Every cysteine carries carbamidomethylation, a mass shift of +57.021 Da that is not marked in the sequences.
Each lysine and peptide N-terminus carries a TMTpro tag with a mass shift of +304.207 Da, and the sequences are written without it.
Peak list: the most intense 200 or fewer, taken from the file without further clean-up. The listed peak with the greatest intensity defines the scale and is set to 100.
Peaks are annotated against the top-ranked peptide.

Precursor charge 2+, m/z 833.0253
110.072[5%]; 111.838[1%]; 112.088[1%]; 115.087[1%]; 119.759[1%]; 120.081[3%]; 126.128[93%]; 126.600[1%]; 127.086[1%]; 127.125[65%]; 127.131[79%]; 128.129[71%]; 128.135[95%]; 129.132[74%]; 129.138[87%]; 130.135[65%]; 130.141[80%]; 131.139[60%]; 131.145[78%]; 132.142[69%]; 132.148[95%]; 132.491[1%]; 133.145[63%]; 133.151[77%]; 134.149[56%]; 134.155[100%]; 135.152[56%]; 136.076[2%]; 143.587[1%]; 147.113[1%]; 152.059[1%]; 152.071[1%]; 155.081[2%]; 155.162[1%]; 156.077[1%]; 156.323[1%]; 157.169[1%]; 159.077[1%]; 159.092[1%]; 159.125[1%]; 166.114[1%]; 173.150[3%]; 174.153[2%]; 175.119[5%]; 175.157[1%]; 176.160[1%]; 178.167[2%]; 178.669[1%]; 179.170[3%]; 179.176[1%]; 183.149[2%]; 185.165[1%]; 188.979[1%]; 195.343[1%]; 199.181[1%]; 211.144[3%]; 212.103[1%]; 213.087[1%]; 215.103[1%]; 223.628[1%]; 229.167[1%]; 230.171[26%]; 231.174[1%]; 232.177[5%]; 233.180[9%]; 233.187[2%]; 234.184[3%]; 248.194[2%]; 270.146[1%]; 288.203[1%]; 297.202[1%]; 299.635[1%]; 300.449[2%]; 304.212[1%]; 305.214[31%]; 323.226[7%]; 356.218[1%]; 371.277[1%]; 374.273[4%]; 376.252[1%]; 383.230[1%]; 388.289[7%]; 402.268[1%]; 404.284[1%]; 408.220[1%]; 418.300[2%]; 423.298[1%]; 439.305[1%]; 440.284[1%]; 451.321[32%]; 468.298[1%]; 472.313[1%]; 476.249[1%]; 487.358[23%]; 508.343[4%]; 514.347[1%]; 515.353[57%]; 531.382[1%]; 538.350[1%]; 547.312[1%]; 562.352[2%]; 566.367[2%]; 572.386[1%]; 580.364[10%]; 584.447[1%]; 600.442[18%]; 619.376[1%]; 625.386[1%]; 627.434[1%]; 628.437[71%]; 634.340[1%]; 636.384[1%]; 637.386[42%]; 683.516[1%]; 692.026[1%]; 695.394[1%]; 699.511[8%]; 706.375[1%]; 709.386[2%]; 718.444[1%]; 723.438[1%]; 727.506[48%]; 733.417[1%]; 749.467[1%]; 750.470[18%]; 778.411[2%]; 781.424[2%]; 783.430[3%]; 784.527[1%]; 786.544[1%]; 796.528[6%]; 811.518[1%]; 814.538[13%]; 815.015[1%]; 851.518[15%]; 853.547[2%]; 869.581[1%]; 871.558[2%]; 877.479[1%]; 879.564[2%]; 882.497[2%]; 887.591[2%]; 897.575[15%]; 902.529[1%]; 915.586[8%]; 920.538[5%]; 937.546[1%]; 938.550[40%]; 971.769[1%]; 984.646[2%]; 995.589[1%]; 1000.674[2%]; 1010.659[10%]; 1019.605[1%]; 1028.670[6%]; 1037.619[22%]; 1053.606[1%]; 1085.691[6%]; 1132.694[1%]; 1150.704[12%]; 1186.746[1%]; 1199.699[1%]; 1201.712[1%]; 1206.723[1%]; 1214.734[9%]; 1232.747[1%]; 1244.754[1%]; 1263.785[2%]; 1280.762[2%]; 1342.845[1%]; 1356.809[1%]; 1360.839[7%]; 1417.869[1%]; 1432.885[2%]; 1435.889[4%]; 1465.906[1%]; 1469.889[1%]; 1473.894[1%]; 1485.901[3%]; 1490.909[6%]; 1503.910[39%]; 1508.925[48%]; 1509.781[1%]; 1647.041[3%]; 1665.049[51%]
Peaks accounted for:
y1 +K: 451.32
y2 +E: 580.36
y3 +G: 637.39
y4 +L: 750.47
y5 +T: 851.52
y6 +S: 938.55
y7 +V: 1037.62
y8 +L: 1150.70
y9 +L: 1263.79
b1 +P: 402.27
b2 +L: 515.35
b3 +L: 628.44
b4 +V: 727.51
b5 +S: 814.54
b6 +T: 915.59
b7 +L: 1028.67
b8 +G: 1085.69
b9 +E: 1214.73
y2-H2O: 562.35
y3-H2O: 619.38
y6-H2O: 920.54
y7-H2O: 1019.61
y8-H2O: 1132.69
b5-H2O: 796.53
b6-H2O: 897.58
b7-H2O: 1010.66
a1: 374.27
a2: 487.36
a3: 600.44
a4: 699.51
a5: 786.54
a6: 887.59
a7: 1000.67
a9: 1186.75
precursor: 1665.05
whole tag: 305.21
reporter: 126.13
reporter: 127.13
reporter: 127.13
reporter: 128.13
reporter: 128.14
reporter: 129.13
reporter: 129.14
reporter: 130.14
reporter: 130.14
reporter: 131.14
reporter: 131.15
reporter: 132.14
reporter: 132.15
reporter: 133.15
reporter: 133.15
reporter: 134.15
reporter: 134.16
reporter: 135.15
Leading candidate: PLLVSTLGEK
Match confidence: near certain
Lower-ranked matches: none
Modifications: only the fixed ones
Theoretical neutral mass: 1664.0370 Da
Protein's organism: Homo sapiens
Order not shown by the fragments: none

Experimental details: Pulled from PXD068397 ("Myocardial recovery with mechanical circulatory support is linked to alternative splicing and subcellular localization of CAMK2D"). The sample comes from Homo sapiens. The digest was prepared with trypsin. Run on Q Exactive HF-X. Processing: isotope clusters collapsed and converted to charge 1; other peaks left as measured.